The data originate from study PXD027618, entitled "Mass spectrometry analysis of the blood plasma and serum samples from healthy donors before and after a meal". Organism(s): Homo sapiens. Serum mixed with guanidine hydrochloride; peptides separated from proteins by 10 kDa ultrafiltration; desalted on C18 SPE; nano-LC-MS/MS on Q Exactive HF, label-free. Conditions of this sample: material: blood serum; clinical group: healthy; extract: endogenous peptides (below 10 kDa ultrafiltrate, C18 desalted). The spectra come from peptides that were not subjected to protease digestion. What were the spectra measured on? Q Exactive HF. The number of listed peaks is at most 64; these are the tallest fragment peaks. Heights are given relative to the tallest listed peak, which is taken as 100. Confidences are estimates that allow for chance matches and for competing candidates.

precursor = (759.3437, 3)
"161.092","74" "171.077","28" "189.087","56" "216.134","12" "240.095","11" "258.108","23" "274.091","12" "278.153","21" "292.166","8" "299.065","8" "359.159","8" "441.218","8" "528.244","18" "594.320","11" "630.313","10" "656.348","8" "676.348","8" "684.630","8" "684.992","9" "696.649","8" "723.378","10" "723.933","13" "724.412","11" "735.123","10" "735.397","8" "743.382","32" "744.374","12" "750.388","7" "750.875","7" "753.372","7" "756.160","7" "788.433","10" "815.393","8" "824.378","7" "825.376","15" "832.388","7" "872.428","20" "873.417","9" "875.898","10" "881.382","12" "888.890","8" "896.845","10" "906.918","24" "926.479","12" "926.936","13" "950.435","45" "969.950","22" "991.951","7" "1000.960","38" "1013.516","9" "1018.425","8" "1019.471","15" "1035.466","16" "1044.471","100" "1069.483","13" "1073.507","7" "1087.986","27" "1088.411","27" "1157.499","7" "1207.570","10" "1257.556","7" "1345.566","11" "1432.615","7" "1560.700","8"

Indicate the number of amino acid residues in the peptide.
It has 20 residues.

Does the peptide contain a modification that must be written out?
None to report.

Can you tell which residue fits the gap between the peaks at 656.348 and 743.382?
The match is serine (S): gap 87.034, residue mass 87.032.

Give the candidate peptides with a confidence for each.
TSSTSYNRGDSTFESKSYKM
Confidence: 99%

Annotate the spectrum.
a2 at 161.092, b2-H2O at 171.077, b2 at 189.087, int(SK) at 216.134, b3-H2O at 258.108, y2 at 278.153, int(YK) at 292.166, b4-H2O at 359.159, y3 at 441.218, y4 at 528.244, y5 at 656.348, y18+++ at 696.649, y6 at 743.382, y14++ at 825.376, y7 at 872.428, y15++ at 906.918, y16++ at 950.435, y17-H2O++ at 991.951, y17++ at 1000.960, y8 at 1019.471, y18-H2O++ at 1035.466, y18++ at 1044.471, y19++ at 1087.986, y10 at 1207.570, b12 at 1257.556